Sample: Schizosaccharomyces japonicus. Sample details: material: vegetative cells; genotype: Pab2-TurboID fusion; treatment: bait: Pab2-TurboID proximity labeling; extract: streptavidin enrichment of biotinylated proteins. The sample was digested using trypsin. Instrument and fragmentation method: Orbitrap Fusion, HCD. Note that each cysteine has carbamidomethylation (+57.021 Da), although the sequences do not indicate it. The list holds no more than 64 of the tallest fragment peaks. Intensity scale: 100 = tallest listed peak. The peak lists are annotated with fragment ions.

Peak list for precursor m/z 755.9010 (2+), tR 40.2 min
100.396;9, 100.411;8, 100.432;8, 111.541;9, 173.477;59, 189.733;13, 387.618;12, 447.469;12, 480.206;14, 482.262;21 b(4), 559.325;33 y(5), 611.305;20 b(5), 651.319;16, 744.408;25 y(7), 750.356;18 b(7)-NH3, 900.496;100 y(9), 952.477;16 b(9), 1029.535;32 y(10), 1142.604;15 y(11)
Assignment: [-17.0265]-QKELEGVANPIMAK
Match probability: 90%
Theoretical neutral mass: 1509.7861 Da | Share of listed intensity explained: 64% | Bond coverage: 5 of 13 | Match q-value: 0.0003 | Neutral mass: 1509.787 Da | Residues the ladder does not order: Q1-E3, G6-V7, A8-N9, P10-K14